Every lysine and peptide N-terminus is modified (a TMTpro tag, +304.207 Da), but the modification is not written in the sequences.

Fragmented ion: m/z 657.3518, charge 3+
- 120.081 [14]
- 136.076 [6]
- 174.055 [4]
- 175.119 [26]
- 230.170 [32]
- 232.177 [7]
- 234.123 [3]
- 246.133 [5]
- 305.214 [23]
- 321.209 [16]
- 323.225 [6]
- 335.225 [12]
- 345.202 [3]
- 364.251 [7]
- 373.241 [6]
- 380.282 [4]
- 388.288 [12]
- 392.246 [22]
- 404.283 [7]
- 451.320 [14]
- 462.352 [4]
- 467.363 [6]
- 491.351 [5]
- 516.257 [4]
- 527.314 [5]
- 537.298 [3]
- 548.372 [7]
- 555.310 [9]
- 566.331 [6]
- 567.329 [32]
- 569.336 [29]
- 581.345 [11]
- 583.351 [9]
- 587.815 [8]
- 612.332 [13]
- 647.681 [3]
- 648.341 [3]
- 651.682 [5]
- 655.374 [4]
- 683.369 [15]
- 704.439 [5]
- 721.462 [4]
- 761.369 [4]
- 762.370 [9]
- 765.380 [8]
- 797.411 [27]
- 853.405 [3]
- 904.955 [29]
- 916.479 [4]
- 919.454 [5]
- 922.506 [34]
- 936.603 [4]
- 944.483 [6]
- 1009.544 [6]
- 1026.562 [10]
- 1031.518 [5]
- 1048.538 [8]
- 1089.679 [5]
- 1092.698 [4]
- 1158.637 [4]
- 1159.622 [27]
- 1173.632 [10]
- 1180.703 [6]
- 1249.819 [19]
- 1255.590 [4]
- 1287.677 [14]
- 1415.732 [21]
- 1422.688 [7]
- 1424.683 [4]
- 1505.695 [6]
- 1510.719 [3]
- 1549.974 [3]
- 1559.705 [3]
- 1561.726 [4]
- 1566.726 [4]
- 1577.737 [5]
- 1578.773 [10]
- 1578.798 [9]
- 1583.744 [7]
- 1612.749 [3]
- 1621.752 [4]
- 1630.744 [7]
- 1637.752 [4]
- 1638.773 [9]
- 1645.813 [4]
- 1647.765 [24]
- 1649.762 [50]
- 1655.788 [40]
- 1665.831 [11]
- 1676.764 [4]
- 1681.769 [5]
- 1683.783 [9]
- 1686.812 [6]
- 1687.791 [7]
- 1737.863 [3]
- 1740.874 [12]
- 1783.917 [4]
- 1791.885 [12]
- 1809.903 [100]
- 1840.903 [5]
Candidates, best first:
#1 SYGANFSW(+31.99)NKR (high, 90%)
Modified residues: dioxidation on W8
Calculated mass: 1969.0303 Da
Error: +1.7 ppm
Intensity explained: 28%
Cleavages seen: 9 of 10
From protein: NADH dehydrogenase [ubiquinone] iron-sulfur protein 4, mitochondrial (Ndufs4, Q9CXZ1)
Organism: Mus musculus
Peak labels: y4-NH3 = 922.51, b5 = 797.41, y1 = 175.12, tag ion = 305.21, b1 = 392.25, y9 = 1415.73, b4 = 683.37, imm. F = 120.08, y7 = 1287.68, b3 = 612.33, y5 = 1026.56, y6 = 1173.63, y10 = 1578.80, b2 = 555.31, a1 = 364.25, imm. Y = 136.08, y5-NH3 = 1009.54, b6 = 944.48, a2 = 527.31, y3-NH3 = 704.44, b7 = 1031.52, a6 = 916.48, a4 = 655.37, y3 = 721.46, b2-H2O = 537.30

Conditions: Derived from Mus musculus. Conditions of this sample: strain: C57BL/6J; genotype: wild type; mixed in run: ages 6, 15, 24 and 30 months. Protease used: trypsin. Instrument: Orbitrap Fusion Lumos.